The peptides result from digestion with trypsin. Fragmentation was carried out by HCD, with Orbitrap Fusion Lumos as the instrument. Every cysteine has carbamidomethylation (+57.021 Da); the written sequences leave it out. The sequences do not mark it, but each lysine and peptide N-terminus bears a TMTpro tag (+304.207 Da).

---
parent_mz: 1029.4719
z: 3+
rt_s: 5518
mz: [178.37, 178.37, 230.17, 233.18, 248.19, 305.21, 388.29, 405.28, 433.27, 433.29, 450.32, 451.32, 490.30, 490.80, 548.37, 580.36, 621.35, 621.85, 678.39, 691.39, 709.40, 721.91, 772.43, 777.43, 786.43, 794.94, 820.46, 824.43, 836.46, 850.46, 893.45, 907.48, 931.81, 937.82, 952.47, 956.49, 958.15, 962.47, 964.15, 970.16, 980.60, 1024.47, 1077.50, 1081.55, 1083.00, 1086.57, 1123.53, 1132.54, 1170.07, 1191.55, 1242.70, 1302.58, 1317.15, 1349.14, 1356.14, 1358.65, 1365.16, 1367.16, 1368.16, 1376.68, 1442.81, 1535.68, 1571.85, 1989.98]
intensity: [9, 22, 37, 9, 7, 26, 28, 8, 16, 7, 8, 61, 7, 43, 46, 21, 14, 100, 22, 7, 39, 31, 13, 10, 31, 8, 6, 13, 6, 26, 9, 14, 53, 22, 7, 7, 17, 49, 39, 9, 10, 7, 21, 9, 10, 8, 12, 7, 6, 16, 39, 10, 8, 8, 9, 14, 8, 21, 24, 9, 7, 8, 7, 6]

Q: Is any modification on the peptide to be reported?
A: Yes, it carries phosphorylation on S12 and phosphorylation on S13.

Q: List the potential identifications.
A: QKDFDISEQNDS[Phospho]S[Phospho]DEEK
Confidence: near certain
Other possibilities: none

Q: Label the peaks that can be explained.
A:
  621.85 b5^2
  451.32 y1
  490.80 b3^2
  1242.70 b5
  709.40 y3
  786.43 b8^2
  721.91 b7^2
  305.21 cleaved tag
  850.46 b9^2
  678.39 b6^2
  580.36 y2
  433.27 b1
  907.48 b10^2
  824.43 y4
  777.43 b8-H2O^2
  980.60 b3
  1083.00 b13-H3PO4^2
  893.45 y5-H3PO4
  405.28 a1
  1571.85 b8
  691.39 y3-H2O
  433.29 b2^2
  956.49 b11-NH3^2
  1442.81 b7

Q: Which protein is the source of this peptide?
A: DnaJ homolog subfamily C member 1 (Dnajc1, Q61712), residues 466 to 482.